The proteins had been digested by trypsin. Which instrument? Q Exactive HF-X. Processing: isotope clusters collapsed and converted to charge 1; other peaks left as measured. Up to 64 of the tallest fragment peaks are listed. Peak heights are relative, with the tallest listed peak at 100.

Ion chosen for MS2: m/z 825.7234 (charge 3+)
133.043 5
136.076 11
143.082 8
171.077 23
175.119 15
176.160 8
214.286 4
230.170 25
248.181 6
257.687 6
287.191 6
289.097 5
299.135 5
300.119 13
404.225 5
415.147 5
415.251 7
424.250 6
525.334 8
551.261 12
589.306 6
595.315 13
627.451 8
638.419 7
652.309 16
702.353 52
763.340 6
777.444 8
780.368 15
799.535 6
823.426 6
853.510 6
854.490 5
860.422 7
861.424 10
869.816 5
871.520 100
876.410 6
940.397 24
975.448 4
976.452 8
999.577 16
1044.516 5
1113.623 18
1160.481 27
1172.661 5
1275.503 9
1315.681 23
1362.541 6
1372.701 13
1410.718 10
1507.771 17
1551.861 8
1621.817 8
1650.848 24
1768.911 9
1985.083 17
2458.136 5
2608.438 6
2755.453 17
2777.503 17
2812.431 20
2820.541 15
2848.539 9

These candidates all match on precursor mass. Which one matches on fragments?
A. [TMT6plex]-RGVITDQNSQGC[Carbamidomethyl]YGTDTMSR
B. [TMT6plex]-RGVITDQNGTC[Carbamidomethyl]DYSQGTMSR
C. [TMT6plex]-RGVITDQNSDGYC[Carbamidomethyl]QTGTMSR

C
Matched b and y fragment ions: 6 for A, 6 for B and 13 for C.

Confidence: high
What each peak is: 175.119 [y(1) +R]; 551.261 [y(5)]; 652.309 [y(6) +T]; 780.368 [y(7) +Q]; 940.397 [y(8) +C[Carbamidomethyl]]; 1160.481 [y(10) +GY]; 1275.503 [y(11) +D]; 1362.541 [y(12) +S]; 871.520 [b(6)]; 999.577 [b(7) +Q]; 1113.623 [b(8) +N]; 1315.681 [b(10) +SD]; 1372.701 [b(11) +G]; 763.340 [y(7)-NH3]; 525.334 [b(3)-NH3]; 638.419 [b(4)-NH3]; 853.510 [b(6)-H2O]; 854.490 [b(6)-NH3]; 289.097 [internal C[Carbamidomethyl]Q]; 133.043 [immonium C(cam)]; 136.076 [immonium Y]; 230.170 [cleaved tag]